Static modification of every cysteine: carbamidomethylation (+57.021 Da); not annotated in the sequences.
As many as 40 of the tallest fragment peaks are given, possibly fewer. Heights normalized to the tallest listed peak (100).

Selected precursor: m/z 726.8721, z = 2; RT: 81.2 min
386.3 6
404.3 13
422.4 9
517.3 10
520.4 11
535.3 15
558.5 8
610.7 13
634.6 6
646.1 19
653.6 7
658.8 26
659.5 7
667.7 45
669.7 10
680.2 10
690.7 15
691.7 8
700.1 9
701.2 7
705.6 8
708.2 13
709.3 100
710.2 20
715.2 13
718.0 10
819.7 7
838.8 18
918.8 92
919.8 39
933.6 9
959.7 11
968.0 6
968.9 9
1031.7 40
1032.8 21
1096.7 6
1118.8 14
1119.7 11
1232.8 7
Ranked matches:
1. KDLYANNVLSGGTT	99%
PTMs: none
Chemical formula: C62H101N17O23
Calculated mass: 1451.7256 Da
Error: +2.8 ppm
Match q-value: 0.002
Neutral mass: 1451.730 Da
Fragment assignments:
422.4 → y5
535.3 → y6 +L
634.6 → y7 +V
933.6 → y10 +ANN
1096.7 → y11 +Y
520.4 → b4
705.6 → b6 +AN
819.7 → b7 +N
918.8 → b8 +V
1031.7 → b9 +L
1118.8 → b10 +S
1232.8 → b12 +GG
667.7 → b13(2+) +T
404.3 → y5-H2O
517.3 → y6-H2O
718.0 → prec-H2O(2+)
919.8 → b8 13C
1032.8 → b9 13C
1119.7 → b10 13C

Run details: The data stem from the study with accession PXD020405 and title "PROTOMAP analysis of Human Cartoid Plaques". The sample was obtained from Homo sapiens. Conditions of this sample: material: carotid atherosclerotic plaque tissue; clinical group: carotid atherosclerosis; method: SDS-PAGE in-gel tryptic digest, label-free LC-MS/MS; fraction: gel band 12. The protease here was trypsin. Fragmentation technique: CID. The fragment scans are low resolution (about ±0.5 m/z).